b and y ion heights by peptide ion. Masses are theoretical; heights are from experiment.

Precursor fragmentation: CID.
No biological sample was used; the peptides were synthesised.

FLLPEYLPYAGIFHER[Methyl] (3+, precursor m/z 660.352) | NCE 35
261.16	23.00 [b2]
374.24	15.00 [b3]
552.29	2.00 [y9 2+]
608.83	2.00 [y10 2+]
690.36	4.00 [y11 2+]
754.88	3.00 [y12 2+]
803.41	100.00 [y13 2+]
859.95	46.00 [y14 2+]
916.49	1.00 [y15 2+]
1103.56	2.00 [y9]

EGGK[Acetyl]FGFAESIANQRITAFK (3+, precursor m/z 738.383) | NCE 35
368.23	1.00 [y6 2+]
414.20	2.00 [b4]
489.28	2.00 [y8 2+]
524.80	5.00 [y9 2+]
561.27	2.00 [b5]
581.34	2.00 [y10 2+]
624.86	5.00 [y11 2+]
689.38	7.00 [y12 2+]
724.90	21.00 [y13 2+]
798.43	22.00 [y14 2+]
817.90	4.00 [b15 2+]
826.94	100.00 [y15 2+]
900.48	73.00 [y16 2+]
985.53	3.00 [y17 2+]
1014.04	4.00 [y18 2+]

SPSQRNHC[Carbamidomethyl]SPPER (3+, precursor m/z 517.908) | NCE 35
175.12	27.44 [y1]
185.09	9.80 [b2]
201.11	1.96 [y3 2+]
249.64	5.88 [y4 2+]
373.17	13.72 [y6 2+]
400.18	5.88 [b4]
401.21	7.84 [y3]
404.20	37.26 [b7 2+]
441.70	21.57 [y7 2+]
484.21	82.37 [b8 2+]
498.27	100.00 [y4]
527.73	13.72 [b9 2+]
556.28	5.88 [b5]
576.77	13.72 [y9 2+]
585.30	96.09 [y5]
624.78	3.92 [b11 2+]
640.80	41.19 [y10 2+]
670.33	5.88 [b6]
684.32	78.42 [y11 2+]
689.30	100.00 [b12 2+]
732.84	5.88 [y12 2+]
745.33	35.30 [y6]
807.39	13.72 [b7]
882.39	3.92 [y7]

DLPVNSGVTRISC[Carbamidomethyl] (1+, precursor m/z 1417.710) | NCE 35
792.40	1.00 [y7]
879.44	2.00 [y8]
1039.55	3.00 [b10]
1092.55	2.00 [y10]
1189.60	7.00 [y11]
1239.67	4.00 [b12]
1302.68	100.00 [y12]

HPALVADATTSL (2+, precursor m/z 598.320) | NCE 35
219.13	36.84 [y2]
235.12	5.26 [b2]
320.18	21.06 [y3]
419.24	7.89 [b4]
421.23	18.42 [y4]
438.73	7.89 [b9 2+]
489.26	23.68 [b10 2+]
492.27	18.42 [y5]
518.31	28.96 [b5]
532.77	60.55 [b11 2+]
589.35	100.00 [b6]
607.29	5.26 [y6]
678.33	21.06 [y7]
704.37	18.42 [b7]
775.41	65.77 [b8]
777.40	10.53 [y8]
876.46	50.00 [b9]
961.52	2.63 [y10]
977.51	78.96 [b10]
1064.54	5.26 [b11]

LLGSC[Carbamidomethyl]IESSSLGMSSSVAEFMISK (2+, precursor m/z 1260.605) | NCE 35
478.27	10.00 [y4]
531.26	3.00 [b5]
625.34	16.00 [y5]
644.34	6.00 [b6]
687.33	2.00 [y13 2+]
754.38	11.00 [y6]
773.39	7.00 [b7]
787.38	2.00 [y15 2+]
825.42	28.00 [y7]
830.90	2.00 [y16 2+]
860.42	4.00 [b8]
874.42	1.00 [y17 2+]
924.49	9.00 [y8]
938.94	1.00 [y18 2+]
947.45	4.00 [b9]
995.48	2.00 [y19 2+]
1011.52	16.00 [y9]
1034.48	6.00 [b10]
1075.49	2.00 [y20 2+]
1098.55	25.00 [y10]
1119.01	3.00 [y21 2+]
1147.57	18.01 [b11]
1185.58	66.99 [y11]
1204.59	10.00 [b12]
1316.62	23.00 [y12]
1335.63	8.00 [b13]
1373.64	100.00 [y13]
1422.66	4.00 [b14]
1486.73	26.00 [y14]
1509.69	3.00 [b15]
1573.76	28.00 [y15]
1596.72	2.00 [b16]
1660.79	23.00 [y16]
1695.79	4.00 [b17]
1747.82	25.00 [y17]
1766.83	2.00 [b18]
1876.87	15.00 [y18]
1895.87	4.00 [b19]
1989.95	3.00 [y19]

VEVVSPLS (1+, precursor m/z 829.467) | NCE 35
316.19	64.01 [y3]
328.19	13.00 [b3]
403.22	62.99 [y4]
427.26	5.00 [b4]
502.29	22.00 [y5]
514.29	75.98 [b5]
601.36	16.00 [y6]
611.34	11.00 [b6]
724.42	100.00 [b7]
730.40	2.00 [y7]

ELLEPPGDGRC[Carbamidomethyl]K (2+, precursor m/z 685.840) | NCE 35
243.13	13.16 [b2]
346.66	2.63 [y6 2+]
356.22	9.21 [b3]
395.19	5.26 [y7 2+]
443.71	51.32 [y8 2+]
463.24	2.63 [y3]
485.26	10.53 [b4]
508.23	7.89 [y9 2+]
520.27	18.42 [y4]
532.77	3.95 [b10 2+]
564.78	6.58 [y10 2+]
582.31	3.95 [b5]
612.79	10.53 [b11 2+]
621.32	27.64 [y11 2+]
635.29	2.63 [y5]
692.31	2.63 [y6]
789.37	9.21 [y7]
851.41	5.26 [b8]
886.42	100.00 [y8]
1015.46	7.89 [y9]
1128.55	1.32 [y10]
1224.57	2.63 [b11]
1241.63	1.32 [y11]

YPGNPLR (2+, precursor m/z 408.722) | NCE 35
175.12	2.00 [y1]
261.12	9.00 [b2]
318.14	3.00 [b3]
327.19	100.00 [y6 2+]
385.26	17.00 [y3]
432.19	7.00 [b4]
499.30	6.00 [y4]
556.32	39.99 [y5]
642.32	1.00 [b6]
653.37	16.00 [y6]

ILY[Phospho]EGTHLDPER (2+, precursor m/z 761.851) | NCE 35
227.18	2.00 [b2]
304.16	1.00 [y2]
383.70	3.00 [y6 2+]
401.21	93.02 [y3]
470.21	8.00 [b3]
504.23	1.00 [b8 2+]
516.24	13.00 [y4]
599.25	9.00 [b4]
629.33	14.00 [y5]
648.77	20.00 [y10 2+]
656.27	2.00 [b5]
674.79	3.00 [b11 2+]
705.31	14.00 [y11 2+]
867.43	5.00 [y7]
894.38	15.00 [b7]
924.45	12.00 [y8]
1007.46	15.00 [b8]
1053.50	9.00 [y9]
1122.49	100.00 [b9]
1296.53	8.00 [y10]
1348.58	5.00 [b11]

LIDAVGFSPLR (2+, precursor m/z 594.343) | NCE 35
227.18	5.00 [b2]
342.20	7.00 [b3]
385.26	17.00 [y3]
413.24	12.00 [b4]
423.75	1.00 [y8 2+]
472.29	32.01 [y4]
481.26	1.00 [y9 2+]
512.31	38.99 [b5]
569.33	9.00 [b6]
619.36	18.99 [y5]
676.38	100.00 [y6]
716.40	17.00 [b7]
775.45	20.00 [y7]
803.43	9.00 [b8]
846.48	6.00 [y8]
961.51	28.00 [y9]
1013.57	2.00 [b10]

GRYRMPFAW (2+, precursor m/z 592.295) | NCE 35
205.10	50.00 [y1]
214.13	12.50 [b2]
267.15	9.38 [b4 2+]
276.13	34.38 [y2]
332.67	6.25 [b5 2+]
377.19	6.25 [b3]
381.20	6.25 [b6 2+]
404.20	3.12 [y6 2+]
454.73	40.62 [b7 2+]
485.73	6.25 [y7 2+]
490.25	100.00 [b8 2+]
520.26	37.50 [y4]
533.29	21.88 [b4]
563.78	31.25 [y8 2+]
651.30	15.62 [y5]
664.33	15.62 [b5]
807.40	12.50 [y6]
908.46	3.12 [b7]
970.46	46.88 [y7]
979.49	18.75 [b8]